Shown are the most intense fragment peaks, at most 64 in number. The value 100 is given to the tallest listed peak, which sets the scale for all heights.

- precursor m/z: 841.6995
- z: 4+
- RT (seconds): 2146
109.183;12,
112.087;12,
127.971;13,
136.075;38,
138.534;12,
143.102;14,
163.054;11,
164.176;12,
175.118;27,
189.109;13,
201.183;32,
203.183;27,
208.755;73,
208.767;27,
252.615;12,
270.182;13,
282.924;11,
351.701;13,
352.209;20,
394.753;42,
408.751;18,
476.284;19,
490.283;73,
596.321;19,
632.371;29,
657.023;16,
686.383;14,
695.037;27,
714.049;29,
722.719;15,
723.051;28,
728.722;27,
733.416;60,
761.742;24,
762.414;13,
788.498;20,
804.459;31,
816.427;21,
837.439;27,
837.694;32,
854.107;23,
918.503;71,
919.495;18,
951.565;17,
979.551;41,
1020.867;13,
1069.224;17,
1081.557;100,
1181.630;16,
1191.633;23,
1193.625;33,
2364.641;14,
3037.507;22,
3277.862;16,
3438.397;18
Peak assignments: immonium R-17 (112.087) | immonium Y (136.075) | y1 (175.118) | internal-GIV (270.182) | b4^2 (352.209) | b5^2 (408.751) | b6^2 (490.283) | b8^2 (596.321) | y6 (632.371) | b13^3 (657.023) | b4-17 (686.383) | b14^3 (695.037) | b15^3 (728.722) | y7 (733.416) | b16^3 (761.742) | y8 (804.459) | precursor-17^4 (837.439) | precursor-17^4+i (837.694) | b18^3 (854.107) | y9 (918.503) | b12-17^2 (919.495) | a6 (951.565) | b6 (979.551) | y10 (1081.557) | b8 (1191.633)
Possible sequences:
1) (+304.21)-GRGQIYPDGSK(+304.21)SNNTVYNATSTGIVR 0.99
Error: -3.1 ppm | Explained intensity: 57% | Bond coverage: 13 of 25 | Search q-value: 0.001 | Measured neutral mass: 3362.769 Da | Residues whose order the peaks leave open: G1-Q4, P7-D8, G9-N13, S21-V25

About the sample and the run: Source species: Triticum aestivum. Sample conditions: strain: near-isogenic line pair qDSI.4B.1-8; material: flag leaf; time: 7 days after anthesis; fraction: 8. Digestion was done with trypsin. Instrument of acquisition: Q Exactive HF.